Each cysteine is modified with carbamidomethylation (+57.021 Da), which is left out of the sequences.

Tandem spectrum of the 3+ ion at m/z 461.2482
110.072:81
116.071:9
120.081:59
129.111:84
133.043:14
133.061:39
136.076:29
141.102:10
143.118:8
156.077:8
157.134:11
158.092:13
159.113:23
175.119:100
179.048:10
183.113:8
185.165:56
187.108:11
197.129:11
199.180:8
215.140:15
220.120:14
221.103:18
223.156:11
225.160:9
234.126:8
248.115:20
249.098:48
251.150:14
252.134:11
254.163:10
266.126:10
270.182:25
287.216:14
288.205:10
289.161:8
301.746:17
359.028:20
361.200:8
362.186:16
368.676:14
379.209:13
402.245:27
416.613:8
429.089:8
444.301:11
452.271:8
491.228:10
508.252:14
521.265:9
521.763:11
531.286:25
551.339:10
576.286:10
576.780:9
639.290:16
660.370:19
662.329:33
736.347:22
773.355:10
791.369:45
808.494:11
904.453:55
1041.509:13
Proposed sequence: VIQHLEMELNR
Chance of being right: 99%
Mass error: +3.2 ppm
Share of listed intensity explained: 41%
From protein: Kinesin heavy chain isoform 5C (KIF5C, O60282)
Species: Homo sapiens
Specificity: one end was not made by the enzyme
Ion assignments:
H immonium	110.07
y1-NH3	158.09
y1	175.12
a2	185.17
y2	289.16
internal IQH	379.21
y3	402.25
internal QHLE	508.25
y8++	521.27
y8++ iso1	521.76
y4	531.29
y9-H2O++	576.29
y9-NH3++	576.78
y5	662.33
y6-H2O	773.36
y6	791.37
y7	904.45
y8	1041.51

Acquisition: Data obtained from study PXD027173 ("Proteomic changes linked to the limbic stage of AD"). The sample is from Homo sapiens. Conditions of this sample: material: brain tissue, entorhinal cortex; clinical group: Alzheimer's disease (Braak stage III-IV); extract: NAS-d3 chemical acetylation, unenriched peptides (global proteome and acetylome). The protease here was trypsin. Fragmentation by HCD; spectra measured on Q Exactive HF.